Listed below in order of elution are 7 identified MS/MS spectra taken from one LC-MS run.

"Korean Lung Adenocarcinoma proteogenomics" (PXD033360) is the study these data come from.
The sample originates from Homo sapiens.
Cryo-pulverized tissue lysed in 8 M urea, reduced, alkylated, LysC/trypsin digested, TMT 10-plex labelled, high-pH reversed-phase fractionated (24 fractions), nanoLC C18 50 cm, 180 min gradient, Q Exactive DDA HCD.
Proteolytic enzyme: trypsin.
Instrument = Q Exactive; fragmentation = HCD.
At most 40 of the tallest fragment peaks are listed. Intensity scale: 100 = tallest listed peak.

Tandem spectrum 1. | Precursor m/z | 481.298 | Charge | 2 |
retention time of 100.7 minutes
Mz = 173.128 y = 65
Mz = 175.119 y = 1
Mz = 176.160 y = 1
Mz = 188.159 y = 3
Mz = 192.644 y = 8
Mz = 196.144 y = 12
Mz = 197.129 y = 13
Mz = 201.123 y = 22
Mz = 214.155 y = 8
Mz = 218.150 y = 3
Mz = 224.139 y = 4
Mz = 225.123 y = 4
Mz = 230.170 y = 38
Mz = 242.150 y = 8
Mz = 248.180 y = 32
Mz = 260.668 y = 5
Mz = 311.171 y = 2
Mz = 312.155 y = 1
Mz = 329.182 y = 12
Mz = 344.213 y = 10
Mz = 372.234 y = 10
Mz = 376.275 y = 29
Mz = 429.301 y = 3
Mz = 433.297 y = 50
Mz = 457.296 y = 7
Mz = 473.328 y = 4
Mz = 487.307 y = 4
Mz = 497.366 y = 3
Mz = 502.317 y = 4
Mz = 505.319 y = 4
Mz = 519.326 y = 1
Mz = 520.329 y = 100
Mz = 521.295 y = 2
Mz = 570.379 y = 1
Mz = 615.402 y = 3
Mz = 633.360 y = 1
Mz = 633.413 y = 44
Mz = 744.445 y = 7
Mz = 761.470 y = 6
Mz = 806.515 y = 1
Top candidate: SLQLSGK(tmt)
Assignment confidence: secure
Modifications: a TMT 6/10/11-plex tag on K7
Precursor neutral mass: 960.581 Da
Peak identities:
Mz = 173.128 y = 65 ion = a2
Mz = 175.119 y = 1 ion = unassigned
Mz = 176.160 y = 1 ion = unassigned
Mz = 188.159 y = 3 ion = unassigned
Mz = 192.644 y = 8 ion = unassigned
Mz = 196.144 y = 12 ion = unassigned
Mz = 197.129 y = 13 ion = unassigned
Mz = 201.123 y = 22 ion = b2
Mz = 214.155 y = 8 ion = int(LQ-CO)
Mz = 218.150 y = 3 ion = unassigned
Mz = 224.139 y = 4 ion = unassigned
Mz = 225.123 y = 4 ion = unassigned
Mz = 230.170 y = 38 ion = tag ion
Mz = 242.150 y = 8 ion = int(LQ)
Mz = 248.180 y = 32 ion = unassigned
Mz = 260.668 y = 5 ion = unassigned
Mz = 311.171 y = 2 ion = b3-H2O
Mz = 312.155 y = 1 ion = b3-NH3
Mz = 329.182 y = 12 ion = b3
Mz = 344.213 y = 10 ion = unassigned
Mz = 372.234 y = 10 ion = y5-H2O 2+
Mz = 376.275 y = 29 ion = y1
Mz = 429.301 y = 3 ion = unassigned
Mz = 433.297 y = 50 ion = y2
Mz = 457.296 y = 7 ion = unassigned
Mz = 473.328 y = 4 ion = unassigned
Mz = 487.307 y = 4 ion = unassigned
Mz = 497.366 y = 3 ion = unassigned
Mz = 502.317 y = 4 ion = y3-H2O
Mz = 505.319 y = 4 ion = unassigned
Mz = 519.326 y = 1 ion = unassigned
Mz = 520.329 y = 100 ion = y3
Mz = 521.295 y = 2 ion = unassigned
Mz = 570.379 y = 1 ion = unassigned
Mz = 615.402 y = 3 ion = y4-H2O
Mz = 633.360 y = 1 ion = unassigned
Mz = 633.413 y = 44 ion = y4
Mz = 744.445 y = 7 ion = y5-NH3
Mz = 761.470 y = 6 ion = y5
Mz = 806.515 y = 1 ion = unassigned

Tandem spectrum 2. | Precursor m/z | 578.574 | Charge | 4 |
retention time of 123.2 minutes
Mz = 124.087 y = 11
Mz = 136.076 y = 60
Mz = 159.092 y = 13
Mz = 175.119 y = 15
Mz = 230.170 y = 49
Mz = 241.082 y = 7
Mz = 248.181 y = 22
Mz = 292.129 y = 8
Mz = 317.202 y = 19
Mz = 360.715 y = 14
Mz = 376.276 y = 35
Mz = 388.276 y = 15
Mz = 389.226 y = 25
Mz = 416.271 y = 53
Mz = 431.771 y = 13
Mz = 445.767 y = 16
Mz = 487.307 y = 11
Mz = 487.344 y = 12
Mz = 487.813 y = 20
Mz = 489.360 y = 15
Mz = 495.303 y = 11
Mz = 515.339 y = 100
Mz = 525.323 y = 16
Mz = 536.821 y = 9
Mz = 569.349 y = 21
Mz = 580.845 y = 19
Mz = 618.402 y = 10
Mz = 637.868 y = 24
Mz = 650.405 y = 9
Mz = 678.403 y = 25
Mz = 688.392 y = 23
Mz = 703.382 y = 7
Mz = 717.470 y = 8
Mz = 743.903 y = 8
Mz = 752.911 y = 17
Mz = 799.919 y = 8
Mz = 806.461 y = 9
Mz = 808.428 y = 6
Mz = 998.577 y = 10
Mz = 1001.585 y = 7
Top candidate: (tmt)-SVVYQETNGETRVEIK(tmt) at M+1
Assignment confidence: secure
Modifications: a TMT 6/10/11-plex tag on the N-terminus and a TMT 6/10/11-plex tag on K16
Precursor neutral mass: 2310.267 Da (M+1 peak)
Peak identities:
Mz = 124.087 y = 11 ion = unassigned
Mz = 136.076 y = 60 ion = Y immonium
Mz = 159.092 y = 13 ion = unassigned
Mz = 175.119 y = 15 ion = unassigned
Mz = 230.170 y = 49 ion = tag ion
Mz = 241.082 y = 7 ion = unassigned
Mz = 248.181 y = 22 ion = unassigned
Mz = 292.129 y = 8 ion = int(YQ)
Mz = 317.202 y = 19 ion = b1
Mz = 360.715 y = 14 ion = unassigned
Mz = 376.276 y = 35 ion = y1
Mz = 388.276 y = 15 ion = a2
Mz = 389.226 y = 25 ion = unassigned
Mz = 416.271 y = 53 ion = b2
Mz = 431.771 y = 13 ion = unassigned
Mz = 445.767 y = 16 ion = unassigned
Mz = 487.307 y = 11 ion = unassigned
Mz = 487.344 y = 12 ion = a3
Mz = 487.813 y = 20 ion = y6 2+
Mz = 489.360 y = 15 ion = y2
Mz = 495.303 y = 11 ion = unassigned
Mz = 515.339 y = 100 ion = b3
Mz = 525.323 y = 16 ion = unassigned
Mz = 536.821 y = 9 ion = unassigned
Mz = 569.349 y = 21 ion = unassigned
Mz = 580.845 y = 19 ion = y8 2+
Mz = 618.402 y = 10 ion = y3
Mz = 637.868 y = 24 ion = y9 2+
Mz = 650.405 y = 9 ion = a4
Mz = 678.403 y = 25 ion = b4
Mz = 688.392 y = 23 ion = y10 2+
Mz = 703.382 y = 7 ion = unassigned
Mz = 717.470 y = 8 ion = y4
Mz = 743.903 y = 8 ion = y11-H2O 2+
Mz = 752.911 y = 17 ion = y11 2+
Mz = 799.919 y = 8 ion = unassigned
Mz = 806.461 y = 9 ion = b5
Mz = 808.428 y = 6 ion = y12-NH3 2+
Mz = 998.577 y = 10 ion = unassigned
Mz = 1001.585 y = 7 ion = unassigned

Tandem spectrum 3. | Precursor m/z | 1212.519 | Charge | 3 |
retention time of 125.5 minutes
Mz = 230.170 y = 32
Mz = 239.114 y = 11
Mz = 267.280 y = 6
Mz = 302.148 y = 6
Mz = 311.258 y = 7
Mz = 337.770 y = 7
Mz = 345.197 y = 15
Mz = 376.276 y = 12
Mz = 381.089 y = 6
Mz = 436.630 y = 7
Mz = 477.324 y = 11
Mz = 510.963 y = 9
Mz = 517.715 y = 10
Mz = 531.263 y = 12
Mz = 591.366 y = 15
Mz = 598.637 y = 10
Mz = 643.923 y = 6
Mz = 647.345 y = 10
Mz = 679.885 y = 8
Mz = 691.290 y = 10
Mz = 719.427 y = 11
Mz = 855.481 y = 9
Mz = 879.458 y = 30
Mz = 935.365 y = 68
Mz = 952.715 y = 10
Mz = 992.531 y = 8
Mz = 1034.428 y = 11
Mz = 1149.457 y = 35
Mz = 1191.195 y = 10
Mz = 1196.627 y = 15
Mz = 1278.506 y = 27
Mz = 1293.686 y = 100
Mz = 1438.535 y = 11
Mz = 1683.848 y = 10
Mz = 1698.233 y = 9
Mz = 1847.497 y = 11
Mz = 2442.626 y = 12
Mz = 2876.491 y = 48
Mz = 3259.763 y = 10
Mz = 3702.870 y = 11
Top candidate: (tmt)-DGEC(cam)EDVDEC(cam)AM(ox)GTHTC(cam)QPGFLC(cam)QNTK(tmt) at M+2
Assignment confidence: probable
Modifications: a TMT 6/10/11-plex tag on the N-terminus, carbamidomethylation on C4, carbamidomethylation on C10, oxidation on M12, carbamidomethylation on C17, carbamidomethylation on C23 and a TMT 6/10/11-plex tag on K27
Precursor neutral mass: 3634.535 Da (M+2 peak)
Peak identities:
Mz = 230.170 y = 32 ion = tag ion
Mz = 239.114 y = 11 ion = int(TH)
Mz = 267.280 y = 6 ion = unassigned
Mz = 302.148 y = 6 ion = int(PGF)
Mz = 311.258 y = 7 ion = unassigned
Mz = 337.770 y = 7 ion = unassigned
Mz = 345.197 y = 15 ion = b1
Mz = 376.276 y = 12 ion = y1
Mz = 381.089 y = 6 ion = unassigned
Mz = 436.630 y = 7 ion = unassigned
Mz = 477.324 y = 11 ion = y2
Mz = 510.963 y = 9 ion = unassigned
Mz = 517.715 y = 10 ion = unassigned
Mz = 531.263 y = 12 ion = b3
Mz = 591.366 y = 15 ion = y3
Mz = 598.637 y = 10 ion = unassigned
Mz = 643.923 y = 6 ion = unassigned
Mz = 647.345 y = 10 ion = y9 2+
Mz = 679.885 y = 8 ion = unassigned
Mz = 691.290 y = 10 ion = b4
Mz = 719.427 y = 11 ion = y4
Mz = 855.481 y = 9 ion = unassigned
Mz = 879.458 y = 30 ion = y5
Mz = 935.365 y = 68 ion = b6
Mz = 952.715 y = 10 ion = unassigned
Mz = 992.531 y = 8 ion = y6
Mz = 1034.428 y = 11 ion = b7
Mz = 1149.457 y = 35 ion = b8
Mz = 1191.195 y = 10 ion = unassigned
Mz = 1196.627 y = 15 ion = y8
Mz = 1278.506 y = 27 ion = b9
Mz = 1293.686 y = 100 ion = y9
Mz = 1438.535 y = 11 ion = b10
Mz = 1683.848 y = 10 ion = unassigned
Mz = 1698.233 y = 9 ion = unassigned
Mz = 1847.497 y = 11 ion = unassigned
Mz = 2442.626 y = 12 ion = unassigned
Mz = 2876.491 y = 48 ion = unassigned
Mz = 3259.763 y = 10 ion = unassigned
Mz = 3702.870 y = 11 ion = unassigned

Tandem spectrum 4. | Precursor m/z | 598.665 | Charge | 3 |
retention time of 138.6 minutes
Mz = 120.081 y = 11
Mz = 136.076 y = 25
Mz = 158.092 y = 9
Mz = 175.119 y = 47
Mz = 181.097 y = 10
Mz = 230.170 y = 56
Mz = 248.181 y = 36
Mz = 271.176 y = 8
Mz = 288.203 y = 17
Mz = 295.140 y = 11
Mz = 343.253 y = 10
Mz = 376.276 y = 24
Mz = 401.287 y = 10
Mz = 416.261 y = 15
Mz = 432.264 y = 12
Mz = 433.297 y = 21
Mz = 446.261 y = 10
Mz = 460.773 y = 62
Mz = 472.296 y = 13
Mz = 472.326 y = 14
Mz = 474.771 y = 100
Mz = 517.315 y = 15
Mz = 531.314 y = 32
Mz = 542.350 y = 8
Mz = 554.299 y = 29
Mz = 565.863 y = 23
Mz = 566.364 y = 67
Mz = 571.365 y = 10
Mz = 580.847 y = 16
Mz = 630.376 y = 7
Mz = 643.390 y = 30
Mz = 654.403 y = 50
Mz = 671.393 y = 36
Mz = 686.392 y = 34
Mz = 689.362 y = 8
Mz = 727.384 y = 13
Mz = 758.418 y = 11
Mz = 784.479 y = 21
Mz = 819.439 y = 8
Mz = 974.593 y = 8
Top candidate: (tmt)-LEVDYSIGRDIQR at M+1
Assignment confidence: probable
Modifications: a TMT 6/10/11-plex tag on the N-terminus
Precursor neutral mass: 1792.973 Da (M+1 peak)
Peak identities:
Mz = 120.081 y = 11 ion = unassigned
Mz = 136.076 y = 25 ion = Y immonium
Mz = 158.092 y = 9 ion = y1-NH3
Mz = 175.119 y = 47 ion = y1
Mz = 181.097 y = 10 ion = unassigned
Mz = 230.170 y = 56 ion = tag ion
Mz = 248.181 y = 36 ion = unassigned
Mz = 271.176 y = 8 ion = unassigned
Mz = 288.203 y = 17 ion = unassigned
Mz = 295.140 y = 11 ion = unassigned
Mz = 343.253 y = 10 ion = b1
Mz = 376.276 y = 24 ion = unassigned
Mz = 401.287 y = 10 ion = unassigned
Mz = 416.261 y = 15 ion = y3
Mz = 432.264 y = 12 ion = unassigned
Mz = 433.297 y = 21 ion = unassigned
Mz = 446.261 y = 10 ion = unassigned
Mz = 460.773 y = 62 ion = unassigned
Mz = 472.296 y = 13 ion = b2
Mz = 472.326 y = 14 ion = unassigned
Mz = 474.771 y = 100 ion = unassigned
Mz = 517.315 y = 15 ion = unassigned
Mz = 531.314 y = 32 ion = unassigned
Mz = 542.350 y = 8 ion = unassigned
Mz = 554.299 y = 29 ion = y9 2+
Mz = 565.863 y = 23 ion = unassigned
Mz = 566.364 y = 67 ion = unassigned
Mz = 571.365 y = 10 ion = b3
Mz = 580.847 y = 16 ion = unassigned
Mz = 630.376 y = 7 ion = unassigned
Mz = 643.390 y = 30 ion = unassigned
Mz = 654.403 y = 50 ion = unassigned
Mz = 671.393 y = 36 ion = unassigned
Mz = 686.392 y = 34 ion = b4
Mz = 689.362 y = 8 ion = b10 2+
Mz = 727.384 y = 13 ion = y6-NH3
Mz = 758.418 y = 11 ion = unassigned
Mz = 784.479 y = 21 ion = unassigned
Mz = 819.439 y = 8 ion = unassigned
Mz = 974.593 y = 8 ion = unassigned

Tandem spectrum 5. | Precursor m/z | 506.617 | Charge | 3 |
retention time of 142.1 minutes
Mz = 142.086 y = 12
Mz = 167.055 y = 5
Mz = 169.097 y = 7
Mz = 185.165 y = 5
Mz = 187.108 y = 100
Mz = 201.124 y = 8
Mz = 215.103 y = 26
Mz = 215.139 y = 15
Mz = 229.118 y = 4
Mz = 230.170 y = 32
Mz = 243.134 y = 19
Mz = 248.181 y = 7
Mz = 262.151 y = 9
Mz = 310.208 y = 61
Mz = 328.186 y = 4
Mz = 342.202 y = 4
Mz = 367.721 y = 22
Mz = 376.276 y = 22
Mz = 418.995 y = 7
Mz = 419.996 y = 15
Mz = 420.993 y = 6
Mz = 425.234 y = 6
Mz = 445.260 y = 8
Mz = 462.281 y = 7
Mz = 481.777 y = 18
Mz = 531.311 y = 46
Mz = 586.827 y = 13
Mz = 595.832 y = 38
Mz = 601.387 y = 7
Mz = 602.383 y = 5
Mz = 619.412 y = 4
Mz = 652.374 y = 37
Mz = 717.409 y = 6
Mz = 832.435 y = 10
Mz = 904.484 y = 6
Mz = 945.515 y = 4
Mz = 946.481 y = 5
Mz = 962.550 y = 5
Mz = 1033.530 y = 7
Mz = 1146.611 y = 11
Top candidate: DVLEVLDDSRK(tmt)
Assignment confidence: secure
Modifications: a TMT 6/10/11-plex tag on K11
Precursor neutral mass: 1516.829 Da
Peak identities:
Mz = 142.086 y = 12 ion = unassigned
Mz = 167.055 y = 5 ion = unassigned
Mz = 169.097 y = 7 ion = unassigned
Mz = 185.165 y = 5 ion = unassigned
Mz = 187.108 y = 100 ion = a2
Mz = 201.124 y = 8 ion = int(EV-CO)
Mz = 215.103 y = 26 ion = b2
Mz = 215.139 y = 15 ion = int(LE-CO)
Mz = 229.118 y = 4 ion = int(EV)
Mz = 230.170 y = 32 ion = tag ion
Mz = 243.134 y = 19 ion = int(LE)
Mz = 248.181 y = 7 ion = unassigned
Mz = 262.151 y = 9 ion = unassigned
Mz = 310.208 y = 61 ion = y3 2+
Mz = 328.186 y = 4 ion = b3
Mz = 342.202 y = 4 ion = int(VLE)
Mz = 367.721 y = 22 ion = y4 2+
Mz = 376.276 y = 22 ion = y1
Mz = 418.995 y = 7 ion = unassigned
Mz = 419.996 y = 15 ion = unassigned
Mz = 420.993 y = 6 ion = unassigned
Mz = 425.234 y = 6 ion = y5 2+
Mz = 445.260 y = 8 ion = unassigned
Mz = 462.281 y = 7 ion = unassigned
Mz = 481.777 y = 18 ion = y6 2+
Mz = 531.311 y = 46 ion = y7 2+
Mz = 586.827 y = 13 ion = y8-H2O 2+
Mz = 595.832 y = 38 ion = y8 2+
Mz = 601.387 y = 7 ion = unassigned
Mz = 602.383 y = 5 ion = y3-NH3
Mz = 619.412 y = 4 ion = y3
Mz = 652.374 y = 37 ion = y9 2+
Mz = 717.409 y = 6 ion = y4-NH3
Mz = 832.435 y = 10 ion = y5-NH3
Mz = 904.484 y = 6 ion = unassigned
Mz = 945.515 y = 4 ion = y6-NH3
Mz = 946.481 y = 5 ion = unassigned
Mz = 962.550 y = 5 ion = y6
Mz = 1033.530 y = 7 ion = unassigned
Mz = 1146.611 y = 11 ion = unassigned

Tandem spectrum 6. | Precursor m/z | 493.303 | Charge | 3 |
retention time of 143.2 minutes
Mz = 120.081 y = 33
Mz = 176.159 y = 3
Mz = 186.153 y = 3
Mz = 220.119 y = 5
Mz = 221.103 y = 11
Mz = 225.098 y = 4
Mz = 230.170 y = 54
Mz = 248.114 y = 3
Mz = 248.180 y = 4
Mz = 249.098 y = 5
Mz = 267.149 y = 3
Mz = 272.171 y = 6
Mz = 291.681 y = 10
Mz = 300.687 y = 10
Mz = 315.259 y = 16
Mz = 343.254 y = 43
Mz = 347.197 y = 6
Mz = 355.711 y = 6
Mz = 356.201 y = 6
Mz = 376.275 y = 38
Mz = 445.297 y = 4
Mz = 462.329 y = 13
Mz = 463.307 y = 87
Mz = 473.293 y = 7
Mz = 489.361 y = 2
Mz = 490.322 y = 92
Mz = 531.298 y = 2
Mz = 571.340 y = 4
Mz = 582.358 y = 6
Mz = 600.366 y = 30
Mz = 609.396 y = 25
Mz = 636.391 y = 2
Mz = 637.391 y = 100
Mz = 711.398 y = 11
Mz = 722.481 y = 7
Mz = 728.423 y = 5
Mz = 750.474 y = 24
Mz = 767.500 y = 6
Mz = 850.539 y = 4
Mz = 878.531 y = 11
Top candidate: (tmt)-LFFIQHSK(tmt)
Assignment confidence: secure
Modifications: a TMT 6/10/11-plex tag on the N-terminus and a TMT 6/10/11-plex tag on K8
Precursor neutral mass: 1476.887 Da
Peak identities:
Mz = 120.081 y = 33 ion = F immonium
Mz = 176.159 y = 3 ion = unassigned
Mz = 186.153 y = 3 ion = unassigned
Mz = 220.119 y = 5 ion = unassigned
Mz = 221.103 y = 11 ion = unassigned
Mz = 225.098 y = 4 ion = int(HS)
Mz = 230.170 y = 54 ion = tag ion
Mz = 248.114 y = 3 ion = unassigned
Mz = 248.180 y = 4 ion = unassigned
Mz = 249.098 y = 5 ion = unassigned
Mz = 267.149 y = 3 ion = unassigned
Mz = 272.171 y = 6 ion = unassigned
Mz = 291.681 y = 10 ion = y3-H2O 2+
Mz = 300.687 y = 10 ion = y3 2+
Mz = 315.259 y = 16 ion = a1
Mz = 343.254 y = 43 ion = b1
Mz = 347.197 y = 6 ion = unassigned
Mz = 355.711 y = 6 ion = y4-H2O 2+
Mz = 356.201 y = 6 ion = y4-NH3 2+
Mz = 376.275 y = 38 ion = y1
Mz = 445.297 y = 4 ion = y2-H2O
Mz = 462.329 y = 13 ion = a2
Mz = 463.307 y = 87 ion = y2
Mz = 473.293 y = 7 ion = unassigned
Mz = 489.361 y = 2 ion = unassigned
Mz = 490.322 y = 92 ion = b2
Mz = 531.298 y = 2 ion = unassigned
Mz = 571.340 y = 4 ion = unassigned
Mz = 582.358 y = 6 ion = y3-H2O
Mz = 600.366 y = 30 ion = y3
Mz = 609.396 y = 25 ion = a3
Mz = 636.391 y = 2 ion = unassigned
Mz = 637.391 y = 100 ion = b3
Mz = 711.398 y = 11 ion = y4-NH3
Mz = 722.481 y = 7 ion = a4
Mz = 728.423 y = 5 ion = y4
Mz = 750.474 y = 24 ion = b4
Mz = 767.500 y = 6 ion = unassigned
Mz = 850.539 y = 4 ion = a5
Mz = 878.531 y = 11 ion = b5

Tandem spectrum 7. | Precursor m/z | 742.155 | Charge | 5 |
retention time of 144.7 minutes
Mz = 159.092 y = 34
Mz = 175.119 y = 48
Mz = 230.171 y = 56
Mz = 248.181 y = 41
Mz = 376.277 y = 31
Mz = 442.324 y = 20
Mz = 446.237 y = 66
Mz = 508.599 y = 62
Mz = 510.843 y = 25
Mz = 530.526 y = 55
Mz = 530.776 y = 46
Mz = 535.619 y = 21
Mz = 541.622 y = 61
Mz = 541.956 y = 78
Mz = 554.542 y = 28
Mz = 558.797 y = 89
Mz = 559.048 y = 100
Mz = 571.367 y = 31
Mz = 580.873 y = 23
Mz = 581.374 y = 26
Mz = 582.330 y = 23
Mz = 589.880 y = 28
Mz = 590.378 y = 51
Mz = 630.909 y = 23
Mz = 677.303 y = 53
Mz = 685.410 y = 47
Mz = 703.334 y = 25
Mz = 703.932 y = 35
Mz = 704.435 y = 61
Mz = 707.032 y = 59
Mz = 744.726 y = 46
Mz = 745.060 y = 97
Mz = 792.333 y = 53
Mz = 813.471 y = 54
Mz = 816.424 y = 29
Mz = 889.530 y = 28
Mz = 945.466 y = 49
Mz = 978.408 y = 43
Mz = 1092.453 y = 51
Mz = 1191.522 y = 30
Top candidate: (tmt)-IVENAGHSFQDMAVEGGIMGIQVNWDC(cam)NLDR at M+2
Assignment confidence: probable
Modifications: a TMT 6/10/11-plex tag on the N-terminus and carbamidomethylation on C27
Precursor neutral mass: 3705.739 Da (M+2 peak)
Peak identities:
Mz = 159.092 y = 34 ion = W immonium
Mz = 175.119 y = 48 ion = y1
Mz = 230.171 y = 56 ion = tag ion
Mz = 248.181 y = 41 ion = unassigned
Mz = 376.277 y = 31 ion = unassigned
Mz = 442.324 y = 20 ion = b2
Mz = 446.237 y = 66 ion = unassigned
Mz = 508.599 y = 62 ion = unassigned
Mz = 510.843 y = 25 ion = unassigned
Mz = 530.526 y = 55 ion = unassigned
Mz = 530.776 y = 46 ion = unassigned
Mz = 535.619 y = 21 ion = unassigned
Mz = 541.622 y = 61 ion = unassigned
Mz = 541.956 y = 78 ion = unassigned
Mz = 554.542 y = 28 ion = unassigned
Mz = 558.797 y = 89 ion = unassigned
Mz = 559.048 y = 100 ion = unassigned
Mz = 571.367 y = 31 ion = b3
Mz = 580.873 y = 23 ion = unassigned
Mz = 581.374 y = 26 ion = unassigned
Mz = 582.330 y = 23 ion = unassigned
Mz = 589.880 y = 28 ion = unassigned
Mz = 590.378 y = 51 ion = unassigned
Mz = 630.909 y = 23 ion = unassigned
Mz = 677.303 y = 53 ion = y5
Mz = 685.410 y = 47 ion = b4
Mz = 703.334 y = 25 ion = unassigned
Mz = 703.932 y = 35 ion = unassigned
Mz = 704.435 y = 61 ion = unassigned
Mz = 707.032 y = 59 ion = unassigned
Mz = 744.726 y = 46 ion = unassigned
Mz = 745.060 y = 97 ion = unassigned
Mz = 792.333 y = 53 ion = y6
Mz = 813.471 y = 54 ion = b6
Mz = 816.424 y = 29 ion = unassigned
Mz = 889.530 y = 28 ion = unassigned
Mz = 945.466 y = 49 ion = unassigned
Mz = 978.408 y = 43 ion = y7
Mz = 1092.453 y = 51 ion = y8
Mz = 1191.522 y = 30 ion = y9